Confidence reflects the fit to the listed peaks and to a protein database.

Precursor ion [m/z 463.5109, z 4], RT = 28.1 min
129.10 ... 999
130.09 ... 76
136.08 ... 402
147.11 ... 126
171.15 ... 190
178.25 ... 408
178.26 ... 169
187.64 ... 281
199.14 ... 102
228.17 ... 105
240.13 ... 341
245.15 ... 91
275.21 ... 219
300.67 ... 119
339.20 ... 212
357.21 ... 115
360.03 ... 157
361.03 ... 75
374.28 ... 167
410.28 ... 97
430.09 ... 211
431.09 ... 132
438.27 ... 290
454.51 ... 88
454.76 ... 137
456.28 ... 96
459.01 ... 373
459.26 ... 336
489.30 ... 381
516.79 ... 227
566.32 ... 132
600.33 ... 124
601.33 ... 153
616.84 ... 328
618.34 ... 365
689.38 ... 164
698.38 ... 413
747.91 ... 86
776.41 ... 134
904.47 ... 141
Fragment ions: y1-H2O+ at 129.10, y1-NH3+ at 130.09, imm Y at 136.08, y1+ at 147.11, internal VV-CO at 171.15, y3++ at 187.64, internal VV at 199.14, internal KV at 228.17, b2-H2O+ at 240.13, y4++ at 245.15, y2+ at 275.21, y5-H2O++ at 300.67, b3-H2O+ at 339.20, b3+ at 357.21, y3+ at 374.28, b4-H2O+ at 438.27, b4+ at 456.28, parent-H2O++++ at 459.01, parent-NH3++++ at 459.26, y4+ at 489.30, y9++ at 516.79, y10++ at 566.32, y5-H2O+ at 600.33, b5-H2O+ at 601.33, y11++ at 616.84, y5+ at 618.34, y6+ at 689.38, y12++ at 698.38, y13++ at 747.91, y7+ at 776.41, y8+ at 904.47
Proposed peptide: EKVVYTVKQSAEDVKK (confident, 99%)
Mass error: -0.2 ppm | Share of listed intensity explained: 83% | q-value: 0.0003 | Species: Homo sapiens | Measured neutral mass: 1850.014 Da

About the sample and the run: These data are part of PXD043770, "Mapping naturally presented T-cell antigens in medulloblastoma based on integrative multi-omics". Organism: Homo sapiens. The sample: material: brain tumor tissue; clinical group: medulloblastoma; extract: HLA class II immunoprecipitation (Tü39 and L243). The peptides went into the measurement without being digested by a protease. Fragmentation was carried out by HCD, with Orbitrap Fusion Lumos as the instrument.